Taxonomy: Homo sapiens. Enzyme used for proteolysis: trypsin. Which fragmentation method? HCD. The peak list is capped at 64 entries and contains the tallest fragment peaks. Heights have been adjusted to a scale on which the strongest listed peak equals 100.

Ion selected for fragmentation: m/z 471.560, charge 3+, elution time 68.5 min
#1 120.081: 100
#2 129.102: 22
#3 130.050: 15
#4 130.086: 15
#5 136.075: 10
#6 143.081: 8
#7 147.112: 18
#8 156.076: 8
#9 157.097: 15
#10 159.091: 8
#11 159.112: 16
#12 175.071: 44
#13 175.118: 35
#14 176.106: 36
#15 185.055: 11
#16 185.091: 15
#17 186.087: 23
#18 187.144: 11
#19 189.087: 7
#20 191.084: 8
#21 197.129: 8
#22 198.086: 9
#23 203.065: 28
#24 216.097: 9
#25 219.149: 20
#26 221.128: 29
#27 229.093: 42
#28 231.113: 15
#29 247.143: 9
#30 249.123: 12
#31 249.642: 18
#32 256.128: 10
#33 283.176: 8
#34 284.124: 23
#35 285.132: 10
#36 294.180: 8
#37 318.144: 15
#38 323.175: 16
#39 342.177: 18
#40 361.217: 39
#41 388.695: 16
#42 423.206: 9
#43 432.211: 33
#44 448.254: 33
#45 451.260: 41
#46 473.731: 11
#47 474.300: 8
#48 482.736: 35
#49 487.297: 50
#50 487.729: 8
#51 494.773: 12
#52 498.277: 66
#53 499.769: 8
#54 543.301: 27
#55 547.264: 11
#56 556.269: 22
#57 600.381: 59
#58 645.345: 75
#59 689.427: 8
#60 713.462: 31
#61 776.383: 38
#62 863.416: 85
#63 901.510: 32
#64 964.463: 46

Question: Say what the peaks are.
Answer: 120.081 [F immonium], 175.071 [a2], 175.118 [y1], 185.055 [b2-H2O], 189.087 [TS internal], 203.065 [b2], 219.149 [VF-CO internal], 221.128 [FT-CO internal], 231.113 [FT-H2O internal], 247.143 [VF internal], 249.123 [FT internal], 249.642 [y4^2], 284.124 [b3-H2O], 285.132 [FH internal], 323.175 [y5^2], 361.217 [y3], 388.695 [y6^2], 423.206 [y7-H2O^2], 432.211 [y7^2], 473.731 [y8-H2O^2], 482.736 [y8^2], 498.277 [y4], 547.264 [y9-H2O^2], 556.269 [y9^2], 645.345 [y5], 776.383 [y6], 863.416 [y7], 964.463 [y8]

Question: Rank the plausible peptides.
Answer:
  DSVFTSMFHSVR (0.90)

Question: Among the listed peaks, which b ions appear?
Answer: b2.

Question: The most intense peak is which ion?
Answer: m/z 120.081 is F immonium: the immonium ion of phenylalanine.

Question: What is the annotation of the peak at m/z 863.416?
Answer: Peak m/z 863.416 -> y7: the last 7 residues (SMFHSVR), charge 1+.